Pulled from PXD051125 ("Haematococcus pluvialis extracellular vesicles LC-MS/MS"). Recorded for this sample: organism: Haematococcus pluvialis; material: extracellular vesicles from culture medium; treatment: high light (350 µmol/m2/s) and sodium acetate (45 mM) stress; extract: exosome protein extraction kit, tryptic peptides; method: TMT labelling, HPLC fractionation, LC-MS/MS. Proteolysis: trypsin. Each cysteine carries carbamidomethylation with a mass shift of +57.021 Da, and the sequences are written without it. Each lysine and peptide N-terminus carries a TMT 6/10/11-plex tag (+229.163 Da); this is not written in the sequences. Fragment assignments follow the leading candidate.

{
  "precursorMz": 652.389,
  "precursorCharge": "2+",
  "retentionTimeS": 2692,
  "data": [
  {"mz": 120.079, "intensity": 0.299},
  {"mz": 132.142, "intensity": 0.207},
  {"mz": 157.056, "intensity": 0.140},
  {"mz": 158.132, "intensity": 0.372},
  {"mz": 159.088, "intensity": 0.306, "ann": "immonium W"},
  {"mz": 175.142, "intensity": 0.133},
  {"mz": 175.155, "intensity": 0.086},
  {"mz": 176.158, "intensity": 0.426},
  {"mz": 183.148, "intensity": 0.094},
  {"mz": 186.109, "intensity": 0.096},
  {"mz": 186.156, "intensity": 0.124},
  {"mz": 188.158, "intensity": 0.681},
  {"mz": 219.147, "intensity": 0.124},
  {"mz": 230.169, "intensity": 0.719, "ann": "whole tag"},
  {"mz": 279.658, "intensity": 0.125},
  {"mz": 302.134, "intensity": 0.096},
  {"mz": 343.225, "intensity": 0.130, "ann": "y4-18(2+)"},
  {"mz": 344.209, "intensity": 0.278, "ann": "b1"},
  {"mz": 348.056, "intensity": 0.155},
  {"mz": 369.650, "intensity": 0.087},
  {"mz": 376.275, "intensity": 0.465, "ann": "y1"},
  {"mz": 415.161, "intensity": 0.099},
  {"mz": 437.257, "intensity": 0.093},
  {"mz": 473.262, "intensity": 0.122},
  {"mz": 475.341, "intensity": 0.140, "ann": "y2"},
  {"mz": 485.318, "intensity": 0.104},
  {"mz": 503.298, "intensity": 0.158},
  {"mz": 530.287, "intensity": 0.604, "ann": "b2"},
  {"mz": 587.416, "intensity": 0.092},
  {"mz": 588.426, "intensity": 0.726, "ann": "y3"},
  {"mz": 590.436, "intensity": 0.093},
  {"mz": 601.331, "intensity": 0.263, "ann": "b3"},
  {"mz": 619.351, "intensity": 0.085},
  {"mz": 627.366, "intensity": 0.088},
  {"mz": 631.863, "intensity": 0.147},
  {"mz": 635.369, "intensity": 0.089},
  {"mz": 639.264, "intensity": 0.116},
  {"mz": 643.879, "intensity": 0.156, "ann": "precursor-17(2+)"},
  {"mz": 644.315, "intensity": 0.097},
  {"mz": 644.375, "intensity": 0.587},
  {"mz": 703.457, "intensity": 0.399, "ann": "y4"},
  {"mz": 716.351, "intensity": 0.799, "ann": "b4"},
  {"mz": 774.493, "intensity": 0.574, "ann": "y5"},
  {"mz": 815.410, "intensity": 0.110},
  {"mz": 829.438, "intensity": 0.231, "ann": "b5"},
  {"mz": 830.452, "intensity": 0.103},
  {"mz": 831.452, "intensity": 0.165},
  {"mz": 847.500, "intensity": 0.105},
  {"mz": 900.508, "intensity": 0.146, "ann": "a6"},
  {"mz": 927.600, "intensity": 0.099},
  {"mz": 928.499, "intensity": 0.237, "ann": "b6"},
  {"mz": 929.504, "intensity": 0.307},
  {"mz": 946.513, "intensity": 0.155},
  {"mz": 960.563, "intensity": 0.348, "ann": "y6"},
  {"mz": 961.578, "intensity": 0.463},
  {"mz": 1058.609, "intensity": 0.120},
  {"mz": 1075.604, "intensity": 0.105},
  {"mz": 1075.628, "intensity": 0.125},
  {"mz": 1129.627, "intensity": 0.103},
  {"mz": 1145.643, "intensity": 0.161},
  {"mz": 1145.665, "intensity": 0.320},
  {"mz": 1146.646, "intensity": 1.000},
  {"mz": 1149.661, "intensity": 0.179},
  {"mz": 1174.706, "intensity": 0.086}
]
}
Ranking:
- NWADLVK, 99%
Molecular formula: C55[13C]8H100N12[15N]2O15 | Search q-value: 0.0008 | From protein: Dihydrolipoamide acetyltransferase component of pyruvate dehydrogenase complex (HaLaN_06535, A0A699YLE8) | Order not fixed by the main ion series: none